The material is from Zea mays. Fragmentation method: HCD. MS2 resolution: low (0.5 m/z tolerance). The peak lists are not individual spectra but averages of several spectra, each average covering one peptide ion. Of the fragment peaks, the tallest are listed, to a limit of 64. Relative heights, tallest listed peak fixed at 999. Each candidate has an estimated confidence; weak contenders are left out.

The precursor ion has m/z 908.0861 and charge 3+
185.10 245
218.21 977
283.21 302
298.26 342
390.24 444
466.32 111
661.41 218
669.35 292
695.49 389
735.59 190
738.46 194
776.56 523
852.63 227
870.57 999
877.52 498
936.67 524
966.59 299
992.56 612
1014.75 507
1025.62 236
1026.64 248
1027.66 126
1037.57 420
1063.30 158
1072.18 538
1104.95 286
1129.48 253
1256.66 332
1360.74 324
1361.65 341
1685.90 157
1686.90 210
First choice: LPSPGQN[Deamidated]GVDAPVEGSSHDESGTLGDAK (very high, 98%)
PTMs: deamidation on N7
Chemical formula: C112H176N32O47
Calculated monoisotopic mass: 2721.2366 Da
Cleavages seen: 14 of 27
Order taken from the database: L1-P2, P4-Q6, G8-V9, P12-E14, G15-S17, E20-S21, G22-L24, G25-D26, A27-K28
Annotated peaks: 218.21 y2+; 992.56 y10+; 1072.18 y22++; 936.67 y19++; 1014.75 y21++; 877.52 y9+; 390.24 y4+; 1037.57 b11+; 695.49 b7+; 298.26 b3+; 1361.65 y14+ 13C; 1256.66 y26++; 1360.74 y14+; 966.59 b10+; 1129.48 y11+; 661.41 y7+; 1063.30 y22-H2O++; 1685.90 y17+